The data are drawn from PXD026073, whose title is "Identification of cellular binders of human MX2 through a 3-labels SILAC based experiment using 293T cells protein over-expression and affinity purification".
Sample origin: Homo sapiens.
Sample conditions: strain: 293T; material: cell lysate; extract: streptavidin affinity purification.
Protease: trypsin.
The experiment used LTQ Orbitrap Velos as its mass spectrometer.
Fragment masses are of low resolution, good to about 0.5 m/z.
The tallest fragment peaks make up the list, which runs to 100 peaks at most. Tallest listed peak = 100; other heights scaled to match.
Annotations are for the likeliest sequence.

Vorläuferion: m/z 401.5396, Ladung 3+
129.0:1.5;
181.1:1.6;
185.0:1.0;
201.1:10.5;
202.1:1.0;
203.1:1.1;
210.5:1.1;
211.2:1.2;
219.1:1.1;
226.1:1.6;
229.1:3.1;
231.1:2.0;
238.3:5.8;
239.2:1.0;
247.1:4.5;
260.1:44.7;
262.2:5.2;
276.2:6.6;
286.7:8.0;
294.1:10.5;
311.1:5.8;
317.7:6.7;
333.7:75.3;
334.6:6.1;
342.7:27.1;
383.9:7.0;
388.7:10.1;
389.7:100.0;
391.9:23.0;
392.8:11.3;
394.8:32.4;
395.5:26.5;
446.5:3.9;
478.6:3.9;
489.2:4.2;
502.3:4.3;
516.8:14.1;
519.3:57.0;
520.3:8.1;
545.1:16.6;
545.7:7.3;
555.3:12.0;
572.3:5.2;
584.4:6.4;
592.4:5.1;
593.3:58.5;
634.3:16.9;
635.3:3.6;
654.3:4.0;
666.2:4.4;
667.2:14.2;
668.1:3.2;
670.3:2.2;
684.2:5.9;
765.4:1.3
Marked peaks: y2 +LR(+6) (294.1), y4 +PQ (519.3), y4²⁺ (260.1), y5 +D (634.3), y5²⁺ (317.7), y6 +M (765.4), b6 (684.2), b6²⁺ (342.7), b6-H2O (666.2), b6-NH3 (667.2), b6-H2O²⁺ (333.7), y4 13C (520.3), y5 13C (635.3), b6-NH3 13C (668.1)
Top hit: QAHTMDPQLR(+6)
Assignment confidence: secure
PTMs: a heavy SILAC label on R10 | Elemental formula: C43[13C]6H81N17O16S | Precursor error: +0.0 ppm | Matched intensity: 39% | Cleavages seen: 4 of 9 | Source protein: Fatty acid synthase (FASN, P49327) | Organism: Homo sapiens | Precursor neutral mass: 1201.597 Da | Stretches of unproven order: Q1-T4, P7-Q8, L9-R10